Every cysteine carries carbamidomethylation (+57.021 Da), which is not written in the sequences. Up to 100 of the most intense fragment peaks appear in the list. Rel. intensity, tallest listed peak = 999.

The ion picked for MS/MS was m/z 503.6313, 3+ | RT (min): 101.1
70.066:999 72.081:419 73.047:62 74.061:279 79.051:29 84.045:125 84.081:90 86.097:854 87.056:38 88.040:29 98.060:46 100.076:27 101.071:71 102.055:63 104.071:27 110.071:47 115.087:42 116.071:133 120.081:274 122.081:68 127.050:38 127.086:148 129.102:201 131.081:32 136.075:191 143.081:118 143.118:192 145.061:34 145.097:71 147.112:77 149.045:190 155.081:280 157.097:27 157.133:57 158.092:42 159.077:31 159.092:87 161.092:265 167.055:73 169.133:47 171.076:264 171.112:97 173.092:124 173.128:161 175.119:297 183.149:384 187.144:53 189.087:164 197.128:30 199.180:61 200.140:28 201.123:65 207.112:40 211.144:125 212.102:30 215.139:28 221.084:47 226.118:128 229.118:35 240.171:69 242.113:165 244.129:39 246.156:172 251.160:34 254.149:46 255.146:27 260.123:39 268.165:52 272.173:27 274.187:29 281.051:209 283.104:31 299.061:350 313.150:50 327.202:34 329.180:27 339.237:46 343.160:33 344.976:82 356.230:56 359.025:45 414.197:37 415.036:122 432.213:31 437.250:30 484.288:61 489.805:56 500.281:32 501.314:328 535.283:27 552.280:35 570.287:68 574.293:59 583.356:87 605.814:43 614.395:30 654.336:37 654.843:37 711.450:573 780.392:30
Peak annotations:
175.119: y_1
501.314: y_4
251.160: y_4++
614.395: y_5
711.450: y_6
356.230: y_6++
489.805: y_9++
189.087: b_2
260.123: b_3
432.213: b_5
158.092: y_1-NH3
484.288: y_4-NH3
171.076: b_2-H2O
242.113: b_3-H2O
343.160: b_4-H2O
414.197: b_5-H2O
570.287: b_7-H2O
74.061: a_1
161.092: a_2
127.086: int(GP-CO)
129.102: int(VG-CO)
131.081: int(SA-CO)
143.118: int(AV-CO)
145.097: int(AT-CO)
155.081: int(GP)
157.097: int(VG)
159.077: int(SA)
171.112: int(AV)
173.092: int(AT)
183.149: int(PI-CO)
211.144: int(PI)
226.118: int(ATA-H2O)
244.129: int(ATA)
254.149: int(VGP)
268.165: int(GPI)
327.202: int(PTK)
329.180: int(TAVG)
70.066: immonium P
72.081: immonium V
84.081: immonium K-NH3
86.097: immonium L/I
Call: TSATAVGPIPLPTKR
Confidence: firm
Other candidates: none in contention
PTMs: none
Precursor error: -0.1 ppm
Intensity explained: 63%
Bonds covered: 8 of 14
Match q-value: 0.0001

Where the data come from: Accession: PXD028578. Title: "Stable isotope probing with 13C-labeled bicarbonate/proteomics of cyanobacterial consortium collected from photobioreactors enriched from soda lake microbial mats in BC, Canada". Recorded for this sample: organism: cyanobacterial consortium (Candidatus Phormidium alkaliphilum with heterotrophic bacteria); material: cell pellet; treatment: 13C-bicarbonate (2% 13C); setting: stirred photobioreactor, 16:8 h light:dark. Digestion of the proteins employed trypsin. Precursors were fragmented using HCD; instrument: Q Exactive.